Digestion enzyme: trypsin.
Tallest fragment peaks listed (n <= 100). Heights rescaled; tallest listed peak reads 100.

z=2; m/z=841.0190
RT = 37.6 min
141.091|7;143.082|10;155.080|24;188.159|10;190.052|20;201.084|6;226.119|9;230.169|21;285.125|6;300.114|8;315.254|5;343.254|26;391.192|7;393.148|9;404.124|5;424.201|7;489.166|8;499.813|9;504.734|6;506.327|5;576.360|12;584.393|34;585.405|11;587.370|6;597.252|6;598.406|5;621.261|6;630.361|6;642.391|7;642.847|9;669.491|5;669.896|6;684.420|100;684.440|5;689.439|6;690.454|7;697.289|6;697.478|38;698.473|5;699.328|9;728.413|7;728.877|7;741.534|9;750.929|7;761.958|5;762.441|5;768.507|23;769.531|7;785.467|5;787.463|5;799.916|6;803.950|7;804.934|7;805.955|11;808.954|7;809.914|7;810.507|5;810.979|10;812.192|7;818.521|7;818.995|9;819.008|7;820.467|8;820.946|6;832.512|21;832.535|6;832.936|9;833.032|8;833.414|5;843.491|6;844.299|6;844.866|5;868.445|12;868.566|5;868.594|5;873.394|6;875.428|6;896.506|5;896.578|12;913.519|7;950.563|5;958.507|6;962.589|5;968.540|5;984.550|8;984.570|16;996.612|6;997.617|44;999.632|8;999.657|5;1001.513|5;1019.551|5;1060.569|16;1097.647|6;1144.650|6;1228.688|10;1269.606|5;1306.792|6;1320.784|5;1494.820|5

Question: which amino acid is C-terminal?
Residue: lysine (K).

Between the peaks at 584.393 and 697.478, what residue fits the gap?
They sit 113.085 apart, and that matches leucine or isoleucine (L/I) (residue mass 113.084).

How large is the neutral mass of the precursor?
Taking the proton mass 1.00728 off the m/z and then multiplying by 2 gives 1680.023 Da.

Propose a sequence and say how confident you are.
1. [+229.1629]-IIQIAQTPGPGK[+229.1629] (confident)

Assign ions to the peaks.
587.370 is y(4), 684.420 is y(5) +P, 785.467 is y(6) +T, 913.519 is y(7) +Q, 984.570 is y(8) +A, 1097.647 is y(9) +I, 669.896 is y(11)(2+) +IQ, 343.254 is b(1) +[+229.1629]-I, 584.393 is b(3) +IQ, 697.478 is b(4) +I, 768.507 is b(5) +A, 896.578 is b(6) +Q, 997.617 is b(7) +T, 896.506 is y(7)-NH3, 1320.784 is y(11)-H2O, 315.254 is a(1), 832.512 is precursor-NH3(2+), 230.169 is intact tag

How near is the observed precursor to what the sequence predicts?
Against the calculated m/z of 841.0243, the error is -6.3 ppm.

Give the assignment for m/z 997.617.
m/z 997.617 is labelled b(7), which refers to the first 7 residues (IIQIAQT), charge 1+.

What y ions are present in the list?
y4, y5, y6, y7, y8, y9 and y11.